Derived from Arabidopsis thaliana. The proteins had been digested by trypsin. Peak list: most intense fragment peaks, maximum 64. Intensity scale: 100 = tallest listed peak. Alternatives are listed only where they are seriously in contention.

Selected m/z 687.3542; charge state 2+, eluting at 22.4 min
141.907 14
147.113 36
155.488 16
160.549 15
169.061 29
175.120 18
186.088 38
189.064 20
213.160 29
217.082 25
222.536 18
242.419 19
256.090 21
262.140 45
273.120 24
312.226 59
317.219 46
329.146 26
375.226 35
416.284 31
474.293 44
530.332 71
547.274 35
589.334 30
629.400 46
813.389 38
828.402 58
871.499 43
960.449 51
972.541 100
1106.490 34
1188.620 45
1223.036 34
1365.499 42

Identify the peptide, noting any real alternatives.
* ANSETNQVNVGIK (prob. 0.99)

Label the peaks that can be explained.
147.113 [y1]; 169.061 [b2-NH3]; 186.088 [b2]; 217.082 [SE internal]; 256.090 [b3-NH3]; 273.120 [b3]; 317.219 [y3]; 416.284 [y4]; 530.332 [y5]; 629.400 [y6]; 871.499 [y8]; 972.541 [y9]; 1188.620 [y11]

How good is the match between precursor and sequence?
A theoretical m/z of 687.3546 puts the error at -0.6 ppm.

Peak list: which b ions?
b2 and b3.